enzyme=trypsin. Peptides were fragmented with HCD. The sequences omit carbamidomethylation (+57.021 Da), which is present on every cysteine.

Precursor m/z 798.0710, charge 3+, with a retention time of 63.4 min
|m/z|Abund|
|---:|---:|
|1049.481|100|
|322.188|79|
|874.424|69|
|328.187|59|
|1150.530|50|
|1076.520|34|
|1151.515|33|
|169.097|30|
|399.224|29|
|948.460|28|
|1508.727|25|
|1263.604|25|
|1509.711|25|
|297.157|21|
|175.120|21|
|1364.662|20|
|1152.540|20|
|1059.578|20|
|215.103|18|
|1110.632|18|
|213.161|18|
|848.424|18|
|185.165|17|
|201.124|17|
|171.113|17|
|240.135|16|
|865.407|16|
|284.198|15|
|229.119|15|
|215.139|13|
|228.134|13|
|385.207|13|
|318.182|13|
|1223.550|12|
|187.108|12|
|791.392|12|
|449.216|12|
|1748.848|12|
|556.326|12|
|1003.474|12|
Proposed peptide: VDIVAFPAAGSTITPSHSFGDFR - 99%
Chemical formula: C109H162N28O33; Theoretical neutral mass: 2391.1859 Da; Precursor error: +2.2 ppm; Bonds covered: 10 of 22; Neutral mass: 2391.191 Da
Fragment annotation: 169.097 PA internal | 171.113 VA internal | 175.120 y1 | 185.165 IV-CO internal | 187.108 a2 | 201.124 DI-CO internal | 213.161 IV internal | 215.103 b2 | 215.139 TI internal | 229.119 DI internal | 240.135 PAA internal | 284.198 IVA internal | 297.157 PAAG internal | 318.182 VAF internal | 322.188 y2 | 328.187 b3 | 399.224 DIVA internal | 874.424 y17^2 | 1049.481 y9 | 1150.530 y10 | 1263.604 y11 | 1364.662 y12 | 1508.727 y14